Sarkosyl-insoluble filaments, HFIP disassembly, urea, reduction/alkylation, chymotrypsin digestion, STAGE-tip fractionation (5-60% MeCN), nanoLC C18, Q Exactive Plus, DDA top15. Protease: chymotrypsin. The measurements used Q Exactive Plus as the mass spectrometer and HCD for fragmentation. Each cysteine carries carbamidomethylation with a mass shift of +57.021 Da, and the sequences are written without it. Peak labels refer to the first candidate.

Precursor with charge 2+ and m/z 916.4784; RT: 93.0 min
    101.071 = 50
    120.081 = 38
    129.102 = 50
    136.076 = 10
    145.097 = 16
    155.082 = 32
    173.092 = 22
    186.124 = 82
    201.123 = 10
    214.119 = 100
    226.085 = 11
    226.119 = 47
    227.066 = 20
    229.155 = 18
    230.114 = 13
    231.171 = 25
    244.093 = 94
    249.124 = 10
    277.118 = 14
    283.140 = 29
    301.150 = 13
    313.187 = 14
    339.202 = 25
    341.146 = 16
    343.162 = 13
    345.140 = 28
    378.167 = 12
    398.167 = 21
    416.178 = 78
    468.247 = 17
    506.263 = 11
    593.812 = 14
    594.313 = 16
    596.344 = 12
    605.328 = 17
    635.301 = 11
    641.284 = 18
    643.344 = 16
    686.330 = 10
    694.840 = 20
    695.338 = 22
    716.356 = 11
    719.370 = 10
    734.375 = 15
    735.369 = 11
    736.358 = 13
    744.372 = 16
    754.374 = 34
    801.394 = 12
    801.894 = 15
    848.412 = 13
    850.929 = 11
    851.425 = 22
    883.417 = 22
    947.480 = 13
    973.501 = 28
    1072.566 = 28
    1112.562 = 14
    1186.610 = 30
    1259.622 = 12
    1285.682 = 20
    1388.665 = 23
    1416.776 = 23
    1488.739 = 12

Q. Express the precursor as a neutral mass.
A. From (m/z − 1.00728) × 2 we get 1830.942 Da.

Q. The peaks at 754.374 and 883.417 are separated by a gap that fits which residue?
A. With a residue mass of 129.043, glutamate (E) matches the gap of 129.043.

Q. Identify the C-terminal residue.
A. Leucine or isoleucine, symbol L/I.

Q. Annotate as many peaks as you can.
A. y2 = 231.171, y12 = 1416.776, b2 = 173.092, b3 = 301.150, b4 = 416.178, b6 = 641.284, b7 = 754.374, b8 = 883.417, b9 2+ = 506.263, b10 = 1112.562, b11 = 1259.622, b12 = 1388.665, b12 2+ = 694.840, b13 2+ = 744.372, b14 2+ = 801.394, b15 2+ = 850.929, b2-H2O = 155.082, b3-H2O = 283.140, b4-H2O = 398.167, b7-H2O = 736.358, b12-NH3 2+ = 686.330, b13-H2O 2+ = 735.369, a2 = 145.097, int. VNV = 313.187, int. PQI = 339.202, int. QDP = 341.146, int. EVN = 343.162, int. TQD = 345.140, int. TFE = 378.167, int. PQIE = 468.247, int. PQIEK = 596.344, imm Q = 101.071, imm F = 120.081, b12 2+ M+1 = 695.338, b14 2+ M+1 = 801.894, b15 2+ M+1 = 851.425

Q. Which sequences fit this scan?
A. ATQDPQIEKTFEVNVL
Chance of being right: 99%

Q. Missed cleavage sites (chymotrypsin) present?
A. Cleavage did not occur after F11; the total is 1.